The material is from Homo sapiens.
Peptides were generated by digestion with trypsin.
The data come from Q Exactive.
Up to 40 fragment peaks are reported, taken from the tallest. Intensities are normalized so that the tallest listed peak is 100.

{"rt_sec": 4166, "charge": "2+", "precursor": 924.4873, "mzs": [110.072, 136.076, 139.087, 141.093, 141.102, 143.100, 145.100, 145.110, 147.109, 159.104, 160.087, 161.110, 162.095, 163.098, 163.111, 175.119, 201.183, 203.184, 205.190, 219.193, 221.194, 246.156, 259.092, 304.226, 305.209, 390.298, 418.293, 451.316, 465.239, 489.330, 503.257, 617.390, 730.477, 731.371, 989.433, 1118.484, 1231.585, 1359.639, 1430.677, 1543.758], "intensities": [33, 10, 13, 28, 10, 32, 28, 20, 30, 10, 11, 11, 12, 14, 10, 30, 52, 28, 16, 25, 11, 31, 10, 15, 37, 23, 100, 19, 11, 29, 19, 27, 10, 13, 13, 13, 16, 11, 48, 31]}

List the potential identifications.
[iTRAQ8plex]-IAQLEEQ[Deamidated]VEQEAR
Conf.: 0.95
Runners-up: n/a

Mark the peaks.
175.119 -> y1; 246.156 -> y2; 259.092 -> internal EE; 390.298 -> a1; 418.293 -> b1; 489.330 -> b2; 503.257 -> y4; 617.390 -> b3; 730.477 -> b4; 731.371 -> y6; 1118.484 -> y9; 1231.585 -> y10; 1359.639 -> y11; 1430.677 -> y12